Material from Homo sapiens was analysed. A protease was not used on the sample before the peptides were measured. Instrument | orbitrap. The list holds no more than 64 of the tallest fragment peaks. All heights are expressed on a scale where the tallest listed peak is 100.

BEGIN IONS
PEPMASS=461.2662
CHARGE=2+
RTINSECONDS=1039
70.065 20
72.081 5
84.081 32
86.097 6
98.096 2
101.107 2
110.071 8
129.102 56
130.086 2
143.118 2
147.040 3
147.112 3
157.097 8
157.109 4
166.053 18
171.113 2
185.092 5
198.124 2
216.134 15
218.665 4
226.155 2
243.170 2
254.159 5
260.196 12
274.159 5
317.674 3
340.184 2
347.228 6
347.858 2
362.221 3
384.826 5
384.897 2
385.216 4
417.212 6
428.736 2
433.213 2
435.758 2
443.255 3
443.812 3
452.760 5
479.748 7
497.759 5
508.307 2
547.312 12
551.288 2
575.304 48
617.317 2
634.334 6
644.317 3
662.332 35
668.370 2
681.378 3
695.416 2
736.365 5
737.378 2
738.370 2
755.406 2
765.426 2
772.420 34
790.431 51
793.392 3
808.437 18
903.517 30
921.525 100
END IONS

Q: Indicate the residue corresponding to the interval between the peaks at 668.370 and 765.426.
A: Gap 97.056: proline (P), residue mass 97.053.

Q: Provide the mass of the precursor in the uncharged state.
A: By the relation M = (m/z − 1.00728) × 2, M is 920.518 Da.

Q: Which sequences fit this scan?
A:
#1 RPSPHSKL | 98%

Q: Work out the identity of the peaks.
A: 70.065 (imm. P), 84.081 (imm. K-NH3), 86.097 (imm. L/I), 101.107 (imm. K), 110.071 (imm. H), 243.170 (y(2)-NH3), 254.159 (b(2)), 260.196 (y(2)), 347.228 (y(3)), 547.312 (a(5)), 575.304 (b(5)), 634.334 (internal PSPHSK), 662.332 (b(6)), 668.370 (y(6)), 765.426 (y(7)), 772.420 (b(7)-H2O), 790.431 (b(7)), 921.525 (parent)